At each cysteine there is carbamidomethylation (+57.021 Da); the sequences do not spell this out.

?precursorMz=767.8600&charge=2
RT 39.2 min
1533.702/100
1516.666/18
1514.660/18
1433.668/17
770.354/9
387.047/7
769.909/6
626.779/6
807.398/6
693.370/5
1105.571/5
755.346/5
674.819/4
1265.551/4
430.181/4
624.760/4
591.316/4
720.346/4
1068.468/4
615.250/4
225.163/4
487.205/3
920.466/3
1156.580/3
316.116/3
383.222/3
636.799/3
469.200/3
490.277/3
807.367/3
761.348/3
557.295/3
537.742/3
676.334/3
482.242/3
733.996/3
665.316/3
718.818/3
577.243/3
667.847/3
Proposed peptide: TPACGQLM(ox)GELWR
Match probability: 0.70
Other contenders: TPACGQLMGELW(ox)R, 0.15
Measured neutral mass: 1533.705 Da
Annotated peaks (first sequence): [(807.367, "y_6+"), (920.466, "y_7+"), (1433.668, "y_12+"), (430.181, "b_4+"), (487.205, "b_5+"), (615.250, "b_6+")]

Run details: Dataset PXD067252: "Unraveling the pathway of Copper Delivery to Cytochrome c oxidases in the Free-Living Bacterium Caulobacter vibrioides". The sample comes from Caulobacter vibrioides NA1000. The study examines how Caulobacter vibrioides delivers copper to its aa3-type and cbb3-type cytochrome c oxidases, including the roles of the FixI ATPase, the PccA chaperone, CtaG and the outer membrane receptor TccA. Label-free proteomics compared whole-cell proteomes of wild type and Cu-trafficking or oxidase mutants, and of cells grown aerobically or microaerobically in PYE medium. Conditions of this sample: strain: NA1000; material: whole cells. Protease: trypsin. Measured on timsTOF Pro.